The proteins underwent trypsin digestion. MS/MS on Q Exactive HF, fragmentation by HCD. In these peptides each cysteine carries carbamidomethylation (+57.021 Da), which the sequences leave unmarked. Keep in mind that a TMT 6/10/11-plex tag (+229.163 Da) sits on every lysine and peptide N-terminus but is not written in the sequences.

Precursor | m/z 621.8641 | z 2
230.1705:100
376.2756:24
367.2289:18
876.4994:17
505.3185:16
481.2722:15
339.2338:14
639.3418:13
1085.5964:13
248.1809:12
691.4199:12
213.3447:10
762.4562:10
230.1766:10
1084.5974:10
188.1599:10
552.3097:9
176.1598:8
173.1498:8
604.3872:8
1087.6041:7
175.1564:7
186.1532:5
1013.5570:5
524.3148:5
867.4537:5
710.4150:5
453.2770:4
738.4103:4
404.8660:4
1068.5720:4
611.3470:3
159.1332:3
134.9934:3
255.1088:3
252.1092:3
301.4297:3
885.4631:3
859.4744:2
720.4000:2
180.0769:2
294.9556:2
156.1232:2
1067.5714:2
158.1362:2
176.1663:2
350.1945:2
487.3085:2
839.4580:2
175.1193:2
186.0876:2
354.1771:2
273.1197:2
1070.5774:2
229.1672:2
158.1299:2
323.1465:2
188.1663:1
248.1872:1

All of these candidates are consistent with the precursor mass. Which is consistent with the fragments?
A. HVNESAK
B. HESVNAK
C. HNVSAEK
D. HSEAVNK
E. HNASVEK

E = HNASVEK. Tally of matched b and y ions: 4 for A, 4 for B, 8 for C, 4 for D and 12 for E.

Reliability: 0.99
Fragment matches: whole tag at 230.17; int(NAS-H2O) at 255.11; int(NAS) at 273.12; a1 at 339.23; b1 at 367.23; y1 at 376.28; a2 at 453.28; b2 at 481.27; y2-H2O at 487.31; y2 at 505.32; a3 at 524.31; b3 at 552.31; y3 at 604.39; a4 at 611.35; b4 at 639.34; y4 at 691.42; a5 at 710.42; b5-H2O at 720.40; b5 at 738.41; y5 at 762.46; a6 at 839.46; y6-NH3 at 859.47; b6 at 867.45; y6 at 876.50